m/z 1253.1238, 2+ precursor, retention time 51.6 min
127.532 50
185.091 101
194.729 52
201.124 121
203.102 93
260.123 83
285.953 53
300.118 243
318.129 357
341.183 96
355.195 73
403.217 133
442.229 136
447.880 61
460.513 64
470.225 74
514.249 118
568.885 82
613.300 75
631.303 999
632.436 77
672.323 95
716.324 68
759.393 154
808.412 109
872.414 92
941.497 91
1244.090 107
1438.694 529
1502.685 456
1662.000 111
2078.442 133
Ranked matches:
1. TTDITGTVTLPEGVDM(ox)VKPGDNTK	0.60
2. none of these	0.40
Neutral mass: 2504.233 Da
Ions assigned: {"185.091": "b2-H2O", "201.124": "internal-TV", "203.102": "b2", "260.123": "internal-TGT", "300.118": "b3-H2O", "318.129": "b3", "514.249": "b5-H2O", "631.303": "y6", "672.323": "b7-H2O", "759.393": "y7", "941.497": "y9-CH4SO"}

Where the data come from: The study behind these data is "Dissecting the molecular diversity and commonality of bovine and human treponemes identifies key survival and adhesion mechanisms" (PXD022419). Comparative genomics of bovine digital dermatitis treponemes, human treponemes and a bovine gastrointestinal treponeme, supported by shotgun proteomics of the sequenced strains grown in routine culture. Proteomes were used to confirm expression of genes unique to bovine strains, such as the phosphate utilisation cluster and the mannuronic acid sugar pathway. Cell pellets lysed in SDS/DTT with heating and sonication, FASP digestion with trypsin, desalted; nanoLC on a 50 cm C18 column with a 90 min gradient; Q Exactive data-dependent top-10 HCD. Sample details: material: cell pellet. Cleaved with trypsin. The mass spectrometer was Q Exactive.